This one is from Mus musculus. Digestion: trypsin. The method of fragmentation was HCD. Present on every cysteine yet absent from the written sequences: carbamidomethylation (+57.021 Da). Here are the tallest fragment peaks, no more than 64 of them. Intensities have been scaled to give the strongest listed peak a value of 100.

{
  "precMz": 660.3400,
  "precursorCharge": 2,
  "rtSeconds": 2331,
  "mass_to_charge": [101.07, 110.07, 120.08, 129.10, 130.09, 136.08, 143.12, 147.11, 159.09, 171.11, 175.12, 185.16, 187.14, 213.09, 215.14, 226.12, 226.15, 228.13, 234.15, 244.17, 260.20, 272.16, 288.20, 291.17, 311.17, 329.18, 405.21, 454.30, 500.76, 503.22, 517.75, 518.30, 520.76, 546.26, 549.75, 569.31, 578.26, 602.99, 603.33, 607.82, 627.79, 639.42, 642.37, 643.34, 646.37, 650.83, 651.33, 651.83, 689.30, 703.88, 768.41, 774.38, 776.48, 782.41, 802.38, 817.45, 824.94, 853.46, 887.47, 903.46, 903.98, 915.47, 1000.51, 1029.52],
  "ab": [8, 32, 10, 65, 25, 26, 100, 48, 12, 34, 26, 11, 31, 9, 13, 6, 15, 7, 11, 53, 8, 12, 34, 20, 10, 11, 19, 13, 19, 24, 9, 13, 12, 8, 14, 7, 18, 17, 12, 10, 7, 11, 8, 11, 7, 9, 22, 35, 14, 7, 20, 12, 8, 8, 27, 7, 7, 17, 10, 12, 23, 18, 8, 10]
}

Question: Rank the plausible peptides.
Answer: RSGSDWILNGSK, probability 99%

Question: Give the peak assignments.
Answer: y1-H2O at 129.10, y1-NH3 at 130.09, y1 at 147.11, imm(W) at 159.09, y2 at 234.15, y3 at 291.17, y4 at 405.21, b5 at 503.22, p-H2O²⁺ at 651.33, p-NH3²⁺ at 651.83, b6 at 689.30, b7 at 802.38, y7 at 817.45, a8 at 887.47, b8 at 915.47, b9 at 1029.52
Probable second peptide in the scan: GITGIEDKEAWHGKPLPK, 3+, precursor 659.36. Ions: b2 at 171.11, y2 at 244.17, b3 at 272.16, b4 at 329.18, y4 at 454.30, y6 at 639.42